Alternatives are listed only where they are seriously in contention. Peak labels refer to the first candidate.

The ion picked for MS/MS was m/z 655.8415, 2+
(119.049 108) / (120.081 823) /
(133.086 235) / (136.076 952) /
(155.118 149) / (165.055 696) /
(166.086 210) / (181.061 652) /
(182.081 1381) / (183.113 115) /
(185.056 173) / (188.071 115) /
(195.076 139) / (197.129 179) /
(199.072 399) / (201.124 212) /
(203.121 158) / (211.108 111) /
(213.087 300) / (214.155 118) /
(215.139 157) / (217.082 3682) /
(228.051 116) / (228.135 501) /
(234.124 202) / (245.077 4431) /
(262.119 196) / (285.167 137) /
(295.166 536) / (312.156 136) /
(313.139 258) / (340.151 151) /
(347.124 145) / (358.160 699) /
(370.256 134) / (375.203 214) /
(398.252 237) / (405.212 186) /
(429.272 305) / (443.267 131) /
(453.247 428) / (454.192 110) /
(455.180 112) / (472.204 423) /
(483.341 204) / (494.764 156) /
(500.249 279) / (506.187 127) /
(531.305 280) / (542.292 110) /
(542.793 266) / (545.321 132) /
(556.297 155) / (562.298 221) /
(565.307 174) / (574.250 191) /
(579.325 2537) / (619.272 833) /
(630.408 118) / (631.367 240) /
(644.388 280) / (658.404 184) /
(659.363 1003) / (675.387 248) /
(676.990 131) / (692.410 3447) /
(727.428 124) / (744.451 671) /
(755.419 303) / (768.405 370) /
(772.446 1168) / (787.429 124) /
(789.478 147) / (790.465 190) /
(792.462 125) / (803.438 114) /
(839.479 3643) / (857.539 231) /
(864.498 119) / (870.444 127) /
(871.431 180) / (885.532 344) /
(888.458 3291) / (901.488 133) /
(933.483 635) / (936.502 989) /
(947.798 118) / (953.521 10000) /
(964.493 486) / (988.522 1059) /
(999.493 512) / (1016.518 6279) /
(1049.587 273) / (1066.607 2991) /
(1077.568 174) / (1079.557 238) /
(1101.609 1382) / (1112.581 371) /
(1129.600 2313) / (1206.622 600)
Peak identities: 120.081 is imm. F, 136.076 is imm. Y, 182.081 is y1+, 217.082 is a2+, 228.135 is int IN, 234.124 is int NF-CO, 245.077 is b2+, 262.119 is int NF, 285.167 is int RQ, 295.166 is y2+, 340.151 is b3-H2O+, 358.160 is b3+, 375.203 is int INF, 398.252 is int LRQ, 405.212 is y3-H2O+, 454.192 is b4-H2O+, 455.180 is b4-NH3+, 472.204 is b4+, 500.249 is b8-NH3++, 531.305 is int NFLR, 545.321 is int FLRQ, 556.297 is b9-H2O++, 562.298 is y4-NH3+, 565.307 is b9++, 579.325 is y4+, 619.272 is b5+, 675.387 is y5-NH3+, 692.410 is y5+, 839.479 is y6+, 870.444 is b7-H2O+, 871.431 is b7-NH3+, 888.458 is b7+, 936.502 is y7-NH3+, 953.521 is y7+, 988.522 is a8+, 999.493 is b8-NH3+, 1016.518 is b8+, 1049.587 is y8-NH3+, 1066.607 is y8+, 1101.609 is a9+, 1112.581 is b9-NH3+, 1129.600 is b9+
Proposed peptide: DEINFLRQLY, 99%
Monoisotopic mass: 1309.6667 Da
Intensity explained: 79%
Bond coverage: 8 of 9
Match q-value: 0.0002
Protein: Keratin, type II cytoskeletal 8 (KRT8, P05787)
Residues: 219-228
Order not shown by the fragments: D1-E2

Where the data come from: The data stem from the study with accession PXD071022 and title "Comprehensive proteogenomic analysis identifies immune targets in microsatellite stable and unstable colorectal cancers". Species: Homo sapiens. Sample conditions: material: primary tumor tissue (large intestine); clinical group: colorectal adenocarcinoma; extract: HLA class I peptides (W6/32 immunoprecipitation). Enzyme: none (no digestion step). MS/MS acquired on Orbitrap Ascend.